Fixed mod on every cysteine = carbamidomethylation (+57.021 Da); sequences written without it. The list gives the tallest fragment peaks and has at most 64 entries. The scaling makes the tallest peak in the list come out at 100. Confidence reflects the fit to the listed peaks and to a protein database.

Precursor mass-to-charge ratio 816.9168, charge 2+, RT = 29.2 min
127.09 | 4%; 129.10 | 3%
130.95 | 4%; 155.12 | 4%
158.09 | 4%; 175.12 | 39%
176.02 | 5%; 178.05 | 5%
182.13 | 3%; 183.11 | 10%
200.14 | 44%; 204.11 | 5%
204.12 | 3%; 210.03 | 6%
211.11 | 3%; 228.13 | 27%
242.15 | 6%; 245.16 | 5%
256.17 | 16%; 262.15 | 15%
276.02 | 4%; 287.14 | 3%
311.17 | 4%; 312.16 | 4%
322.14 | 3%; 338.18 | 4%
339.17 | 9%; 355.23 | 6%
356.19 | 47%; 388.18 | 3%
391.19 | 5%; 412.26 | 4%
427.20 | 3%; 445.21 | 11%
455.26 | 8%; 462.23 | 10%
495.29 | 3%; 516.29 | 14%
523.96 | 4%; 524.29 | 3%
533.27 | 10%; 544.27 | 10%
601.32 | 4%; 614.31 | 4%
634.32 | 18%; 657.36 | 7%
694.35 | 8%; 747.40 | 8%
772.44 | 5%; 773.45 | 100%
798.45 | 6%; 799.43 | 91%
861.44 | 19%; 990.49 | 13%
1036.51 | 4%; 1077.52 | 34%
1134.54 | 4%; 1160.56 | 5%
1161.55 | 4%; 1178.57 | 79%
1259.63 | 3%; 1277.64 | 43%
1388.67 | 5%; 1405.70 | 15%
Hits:
#1 NLQVTSENLTAAESR (prob. 99%)
Modifications: none | Calculated monoisotopic mass: 1631.8115 Da | Explained intensity: 58% | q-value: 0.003 | Protein match: Flagellin (hag, A0A0S4KVJ2) | Residues: 218-232 | Protein's organism: Candidatus Nitrospira | Measured neutral mass: 1631.819 Da
Explained peaks: {"175.12": "y1", "262.15": "y2", "391.19": "y3", "462.23": "y4", "533.27": "y5", "634.32": "y6", "747.40": "y7", "861.44": "y8", "990.49": "y9", "1077.52": "y10", "1178.57": "y11", "1277.64": "y12", "1405.70": "y13", "228.13": "b2", "356.19": "b3", "455.26": "b4", "158.09": "y1-NH3", "445.21": "y4-NH3", "1160.56": "y11-H2O", "1161.55": "y11-NH3", "1259.63": "y12-H2O", "1388.67": "y13-NH3", "694.35": "y13-H2O++", "211.11": "b2-NH3", "338.18": "b3-H2O", "339.17": "b3-NH3", "200.14": "a2", "242.15": "internal LQ"}

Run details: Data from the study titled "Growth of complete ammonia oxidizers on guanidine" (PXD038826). The sample was taken from Candidatus Nitrospira inopinata. Cells lysed in urea/thiourea, reduced with DTT, alkylated with iodoacetamide, trypsin digested, desalted on C18 ZipTips; nanoLC-MS on Q Exactive HF, Orbitrap MS 350-1550 m/z at 120,000 resolution. The sample was digested using trypsin. Fragmentation by HCD; spectra measured on Q Exactive HF.